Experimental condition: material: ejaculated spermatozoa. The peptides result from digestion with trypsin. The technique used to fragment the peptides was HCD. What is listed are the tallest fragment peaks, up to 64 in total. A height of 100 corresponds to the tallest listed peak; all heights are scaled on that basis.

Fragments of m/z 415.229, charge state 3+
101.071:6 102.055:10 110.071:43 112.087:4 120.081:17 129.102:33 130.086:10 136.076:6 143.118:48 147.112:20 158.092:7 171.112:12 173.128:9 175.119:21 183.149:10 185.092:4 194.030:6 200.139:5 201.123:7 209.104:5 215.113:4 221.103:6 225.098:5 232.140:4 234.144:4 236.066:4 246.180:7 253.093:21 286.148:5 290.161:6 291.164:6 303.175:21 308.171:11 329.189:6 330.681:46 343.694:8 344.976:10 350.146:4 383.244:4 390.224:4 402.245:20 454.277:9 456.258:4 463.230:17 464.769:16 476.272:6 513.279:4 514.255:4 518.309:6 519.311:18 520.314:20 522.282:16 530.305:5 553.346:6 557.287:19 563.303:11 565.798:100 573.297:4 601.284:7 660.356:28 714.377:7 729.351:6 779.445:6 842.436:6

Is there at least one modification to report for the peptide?
No.

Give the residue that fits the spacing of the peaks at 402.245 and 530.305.
That is a gap of 128.060, so it matches glutamine (Q) (residue mass 128.059).

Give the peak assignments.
[(565.798, "y(10)++"), (175.119, "y(1)"), (303.175, "y(3)"), (402.245, "y(4)"), (557.287, "y(10)-NH3++"), (464.769, "y(8)++"), (522.282, "y(9)++"), (102.055, "E immonium"), (173.128, "a(2)"), (158.092, "y(1)-NH3"), (201.123, "b(2)"), (714.377, "b(6)"), (842.436, "b(7)"), (101.071, "Q immonium"), (530.305, "y(5)"), (286.148, "y(3)-NH3"), (215.113, "y(2)-NH3"), (456.258, "y(8)-NH3++"), (513.279, "y(5)-NH3"), (112.087, "R-NH3 immonium"), (232.140, "y(2)")]

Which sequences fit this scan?
ISDRELQVAGR
Confidence in the match: firm, 99%

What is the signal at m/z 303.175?
The ion observed at m/z 303.175 is y(3). It represents the last 3 residues (AGR), charge 1+.

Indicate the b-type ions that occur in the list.
b2, b6 and b7.